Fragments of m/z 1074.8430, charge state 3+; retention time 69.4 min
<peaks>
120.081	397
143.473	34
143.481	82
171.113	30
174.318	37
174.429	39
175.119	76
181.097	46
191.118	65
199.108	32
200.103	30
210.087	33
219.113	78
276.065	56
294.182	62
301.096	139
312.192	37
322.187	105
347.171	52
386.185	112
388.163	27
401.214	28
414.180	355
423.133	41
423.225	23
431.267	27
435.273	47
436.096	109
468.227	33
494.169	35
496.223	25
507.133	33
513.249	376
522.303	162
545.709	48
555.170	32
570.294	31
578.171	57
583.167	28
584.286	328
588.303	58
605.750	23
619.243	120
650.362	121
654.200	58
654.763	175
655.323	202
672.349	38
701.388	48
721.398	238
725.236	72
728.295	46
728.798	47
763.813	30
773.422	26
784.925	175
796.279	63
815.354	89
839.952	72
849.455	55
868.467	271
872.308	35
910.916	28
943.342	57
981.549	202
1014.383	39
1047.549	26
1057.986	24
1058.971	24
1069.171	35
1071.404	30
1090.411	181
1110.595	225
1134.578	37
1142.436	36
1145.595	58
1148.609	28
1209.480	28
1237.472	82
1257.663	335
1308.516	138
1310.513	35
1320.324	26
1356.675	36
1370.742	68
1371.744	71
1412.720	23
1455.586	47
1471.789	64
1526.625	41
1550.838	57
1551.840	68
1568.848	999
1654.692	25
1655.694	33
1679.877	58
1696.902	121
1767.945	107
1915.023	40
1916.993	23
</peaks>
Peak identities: {"1568.848": "y13", "120.081": "immonium F", "513.249": "b4", "414.180": "b3", "1257.663": "y10", "584.286": "b5", "868.467": "y7", "721.398": "y6", "1110.595": "y9", "655.323": "b6", "981.549": "y8", "1090.411": "b9", "784.925": "y13^2", "522.303": "y4", "301.096": "b2", "1308.516": "b11", "650.362": "y5", "1696.902": "y14", "386.185": "a3", "436.096": "internal C(+57.02)C(+57.02)D", "1767.945": "y15", "322.187": "y2", "815.354": "b7", "1237.472": "b10", "219.113": "internal FA", "175.119": "y1", "839.952": "y14-18^2", "1371.744": "y11 M+1", "1370.742": "y11", "1551.840": "y13-18 M+1", "191.118": "internal FA-28", "1471.789": "y12", "294.182": "internal PTL-18", "588.303": "internal PTLFE", "1679.877": "y14-17", "1550.838": "y13-18", "276.065": "internal C(+57.02)D", "347.171": "internal FAQ", "701.388": "internal PTLFEL", "1455.586": "b12", "435.273": "y3", "181.097": "internal PT-18", "423.133": "internal C(+57.02)DF", "1526.625": "b13", "1915.023": "y16", "312.192": "internal PTL", "1069.171": "parent-17^3", "494.169": "internal C(+57.02)DFA", "507.133": "internal AC(+57.02)C(+57.02)D", "1655.694": "b14 M+1", "199.108": "internal PT", "171.113": "internal VA", "200.103": "internal AQ", "583.167": "internal C(+57.02)C(+57.02)DF", "1209.480": "a10", "1654.692": "b14", "496.223": "b4-17"}
What it could be:
1. (+26.02)-C(+57.02)NLVAAC(+57.02)C(+57.02)DFAFAQPTLFELFAQSLFR (good)
Modifications: an acetaldehyde adduct on the N-terminus, carbamidomethylation on C1, carbamidomethylation on C7 and carbamidomethylation on C8 | Calculated mass: 3221.5137 Da | Precursor mass error: -2.0 ppm | Matched intensity: 79% | Bonds covered: 24 of 26 | Protein: Condensin complex subunit 1 (dpy-28, Q9U2M1) | Precursor neutral mass: 3221.507 Da | Order taken from the database: C1-N2, C8-D9

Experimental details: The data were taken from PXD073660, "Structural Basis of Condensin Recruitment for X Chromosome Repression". The sample was sourced from Caenorhabditis elegans. The sample: treatment: BS3 cross-linking; dose: 0.5 mM BS3; extract: in-gel trypsin digest of cross-linked bands. Protease for the digest: trypsin. Analysis was carried out on Orbitrap Ascend.